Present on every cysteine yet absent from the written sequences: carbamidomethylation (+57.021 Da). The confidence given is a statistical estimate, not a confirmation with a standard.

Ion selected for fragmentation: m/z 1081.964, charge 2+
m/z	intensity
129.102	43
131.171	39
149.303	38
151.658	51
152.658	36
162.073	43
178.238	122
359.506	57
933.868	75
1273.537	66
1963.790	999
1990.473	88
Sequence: KAPPKEDADDDADEEDTSSK, 60%
Observed mass: 2161.913 Da
Peak assignments:
  129.102 y1-H2O
  933.868 y17²⁺
  1963.790 y18

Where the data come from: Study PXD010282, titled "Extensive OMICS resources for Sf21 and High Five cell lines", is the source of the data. Species in the dataset: Spodoptera frugiperda and Trichoplusia ni. Conditions of this sample: strain: High Five; material: cells; extract: tryptic peptides, high pH reversed-phase prefractionated; method: MaxQuant Andromeda peak list, HCD FTMS. Enzyme used for proteolysis: trypsin. Note that fragments of known charge are reported as if singly charged.